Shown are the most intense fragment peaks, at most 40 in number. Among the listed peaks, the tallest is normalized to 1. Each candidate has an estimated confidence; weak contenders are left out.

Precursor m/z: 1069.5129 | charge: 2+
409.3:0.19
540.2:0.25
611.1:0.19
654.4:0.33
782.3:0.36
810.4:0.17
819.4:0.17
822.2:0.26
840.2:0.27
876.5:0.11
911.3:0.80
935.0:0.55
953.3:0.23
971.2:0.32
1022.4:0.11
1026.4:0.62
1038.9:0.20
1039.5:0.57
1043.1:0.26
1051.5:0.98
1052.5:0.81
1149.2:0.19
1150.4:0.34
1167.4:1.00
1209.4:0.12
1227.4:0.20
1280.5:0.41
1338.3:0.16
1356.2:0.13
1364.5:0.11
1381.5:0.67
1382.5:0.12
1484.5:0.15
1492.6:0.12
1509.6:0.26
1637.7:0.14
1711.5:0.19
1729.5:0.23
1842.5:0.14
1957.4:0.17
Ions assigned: {"y3 +LDR[+6.0201]": 409.3, "y4 +M": 540.2, "y5 +N": 654.4, "y6 +Q": 782.3, "y7 +E": 911.3, "y8 +Q": 1039.5, "y9 +Q": 1167.4, "y10 +L": 1280.5, "y11 +T": 1381.5, "y12 +Q": 1509.6, "y13 +Q": 1637.7, "y13^2": 819.4, "b8": 971.2, "b10 +QQ": 1227.4, "b12 +EQ": 1484.5, "b14 +NM": 1729.5, "y8-17": 1022.4, "y11-17": 1364.5, "y12-17": 1492.6, "y13-18^2": 810.4, "b5-18": 611.1, "b7-18": 840.2, "b8-18": 953.3, "b10-18": 1209.4, "b14-18": 1711.5, "y11 13C": 1382.5}
Candidates, best first:
- EEELQQTLQQEQNMLDR[+6.0201] [firm]
PTMs: a heavy SILAC label on R17 | Theoretical neutral mass: 2137.0053 Da | Share of listed intensity explained: 61% | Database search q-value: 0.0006 | From protein: Plectin (Plec, Q9QXS1) | Taxon: Mus musculus

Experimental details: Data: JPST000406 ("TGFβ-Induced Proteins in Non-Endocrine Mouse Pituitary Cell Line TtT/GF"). Source species: Mus musculus. The sample: strain: TtT/GF; material: cultured cells; silac mix: vehicle (light) and TGFβ (heavy); fraction: fraction 1. Proteolysis was carried out with trypsin. The instrument in this experiment was LTQ Orbitrap. MS2 resolution: low (0.5 m/z tolerance).